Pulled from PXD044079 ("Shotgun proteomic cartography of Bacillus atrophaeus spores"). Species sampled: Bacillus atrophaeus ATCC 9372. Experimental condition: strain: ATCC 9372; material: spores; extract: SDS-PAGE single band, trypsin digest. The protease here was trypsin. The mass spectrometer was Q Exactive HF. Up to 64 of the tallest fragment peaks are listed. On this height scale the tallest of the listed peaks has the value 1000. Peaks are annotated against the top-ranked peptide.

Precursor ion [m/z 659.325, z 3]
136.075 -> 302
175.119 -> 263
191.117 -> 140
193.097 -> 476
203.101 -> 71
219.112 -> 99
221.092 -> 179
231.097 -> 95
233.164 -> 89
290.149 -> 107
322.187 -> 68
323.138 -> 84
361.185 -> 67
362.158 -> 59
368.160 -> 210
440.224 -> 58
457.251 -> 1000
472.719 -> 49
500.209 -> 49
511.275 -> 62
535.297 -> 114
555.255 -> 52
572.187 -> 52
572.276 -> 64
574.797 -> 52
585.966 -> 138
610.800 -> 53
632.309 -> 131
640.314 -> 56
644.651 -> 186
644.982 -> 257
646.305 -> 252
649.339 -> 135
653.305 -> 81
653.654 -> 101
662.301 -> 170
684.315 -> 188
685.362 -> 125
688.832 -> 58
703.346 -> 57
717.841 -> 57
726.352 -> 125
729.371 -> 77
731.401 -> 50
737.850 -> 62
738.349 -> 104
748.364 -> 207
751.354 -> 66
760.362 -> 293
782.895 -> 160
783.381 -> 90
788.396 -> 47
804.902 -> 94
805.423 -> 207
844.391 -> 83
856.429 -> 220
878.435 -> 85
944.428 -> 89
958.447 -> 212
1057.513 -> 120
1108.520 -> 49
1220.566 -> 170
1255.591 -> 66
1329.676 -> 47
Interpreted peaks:
  175.119 y1 +R
  457.251 y4 +PNA
  572.276 y5 +D
  685.362 y6 +L
  684.315 y12(2+)
  748.364 y13(2+) +K
  804.902 y14(2+) +I
  878.435 y15(2+) +F
  585.966 y15(3+)
  640.314 y16(3+) +Y
  221.092 b2 +GY
  368.160 b3 +F
  646.305 b11(2+)
  760.362 b13(2+) +LD
  440.224 y4-NH3
  555.255 y5-NH3
  751.354 b13-H2O(2+)
  193.097 a2
  653.654 precursor-NH3(3+)
  191.117 internal FA-CO
  219.112 internal FA
  136.075 immonium Y
Putative IDs:
1. GYFIKPTIFADLDPNAR, carrying a calcium ion in place of two protons (+37.947 Da) at an undetermined site | good
Source protein: 1-pyrroline-5-carboxylate dehydrogenase (rocA, A0ABM5M4L2) | Protein positions: 395-411